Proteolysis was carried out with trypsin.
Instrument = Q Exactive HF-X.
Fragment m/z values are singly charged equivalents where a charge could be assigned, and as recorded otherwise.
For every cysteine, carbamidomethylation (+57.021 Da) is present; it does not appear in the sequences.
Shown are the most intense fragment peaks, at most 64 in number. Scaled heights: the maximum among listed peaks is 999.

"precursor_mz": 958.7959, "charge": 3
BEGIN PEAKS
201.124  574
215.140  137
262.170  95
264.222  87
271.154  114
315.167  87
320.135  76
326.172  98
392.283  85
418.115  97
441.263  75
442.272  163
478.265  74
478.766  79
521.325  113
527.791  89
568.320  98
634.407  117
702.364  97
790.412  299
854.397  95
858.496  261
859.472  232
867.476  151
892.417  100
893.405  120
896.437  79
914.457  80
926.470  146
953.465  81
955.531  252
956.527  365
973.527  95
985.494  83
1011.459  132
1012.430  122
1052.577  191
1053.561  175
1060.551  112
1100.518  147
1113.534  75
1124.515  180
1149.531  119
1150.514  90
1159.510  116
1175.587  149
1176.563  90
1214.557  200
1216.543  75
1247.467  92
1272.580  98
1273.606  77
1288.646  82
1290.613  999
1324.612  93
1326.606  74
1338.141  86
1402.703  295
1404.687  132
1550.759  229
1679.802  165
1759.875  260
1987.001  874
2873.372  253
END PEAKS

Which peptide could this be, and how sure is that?
TVIDK(+4)CS(ph)PPLEFLDDSDSHLEIQK(+4)
Est. probability: 0.99

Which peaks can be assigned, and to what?
392.28 [y3]; 521.33 [y4]; 634.41 [y5]; 858.50 [y7]; 973.53 [y8]; 1060.55 [y9]; 1175.59 [y10]; 1290.61 [y11]; 702.36 [y12^2]; 1550.76 [y13]; 1679.80 [y14]; 1987.00 [y17]; 854.40 [y21^3]; 201.12 [b2]; 1324.61 [b11]; 262.17 [y2-NH3]; 955.53 [y8-H2O]; 478.27 [y8-H2O^2]; 1272.58 [y11-H2O]; 1273.61 [y11-NH3]; 985.49 [y17-NH3^2]; 1214.56 [y20-H2O^2]; 1288.65 [y22-H3PO4^2]; 790.41 [b7-H3PO4]; 478.77 [y8-H2O^2+i]